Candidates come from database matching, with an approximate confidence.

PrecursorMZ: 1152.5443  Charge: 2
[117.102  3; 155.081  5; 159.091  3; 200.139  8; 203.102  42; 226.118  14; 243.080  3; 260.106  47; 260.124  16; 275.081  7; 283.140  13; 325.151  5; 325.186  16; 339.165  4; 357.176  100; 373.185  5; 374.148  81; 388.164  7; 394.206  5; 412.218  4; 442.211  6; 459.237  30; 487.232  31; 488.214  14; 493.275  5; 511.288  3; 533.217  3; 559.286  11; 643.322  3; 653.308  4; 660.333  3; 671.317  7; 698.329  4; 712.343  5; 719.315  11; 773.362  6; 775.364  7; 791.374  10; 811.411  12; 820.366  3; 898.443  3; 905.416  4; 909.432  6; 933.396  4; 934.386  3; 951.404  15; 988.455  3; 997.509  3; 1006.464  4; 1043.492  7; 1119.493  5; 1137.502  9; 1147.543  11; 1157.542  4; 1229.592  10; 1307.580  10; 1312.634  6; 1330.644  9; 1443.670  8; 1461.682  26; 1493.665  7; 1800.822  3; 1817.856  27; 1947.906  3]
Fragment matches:
  203.102 y2
  260.124 y3
  357.176 y4
  488.214 y5
  775.364 y7
  1147.543 y10
  1307.580 y11
  1493.665 y13
  1817.856 y16
  909.432 y16 2+
  260.106 b2
  374.148 b3
  487.232 b4
  712.343 b6
  811.411 b7
  898.443 b8
  997.509 b9
  1157.542 b10
  1947.906 b16
  339.165 y4-H2O
  1800.822 y16-NH3
  459.237 a4
  155.081 internal PG
  226.118 internal PQ
  275.081 internal C(+57.02)N
  325.186 internal NIP
  373.185 internal PFQ
  388.164 internal C(+57.02)NI
  412.218 internal PQVS
  511.288 internal PQVSV
  533.217 internal C(+57.02)PFQ
  559.286 internal PFQK(+58.01)
  660.333 internal PFQK(+58.01)T
  671.317 internal PQVSVC(+57.02)
  791.374 internal PFQK(+58.01)TM
Top hit: VC(+57.02)NIPQVSVC(+57.02)PFQK(+58.01)TMPGPS
Assignment confidence: favoured
Neutral mass: 2303.074 Da

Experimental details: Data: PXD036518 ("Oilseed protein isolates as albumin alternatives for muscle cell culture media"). Recorded for this sample: organism: Brassica napus; material: rapeseed protein isolate; extract: alkaline extraction, acid precipitation, soluble at pH 7.2, ultrafiltration 3 kDa. Digested with trypsin. Spectra from Orbitrap Exploris 480, fragmentation method HCD.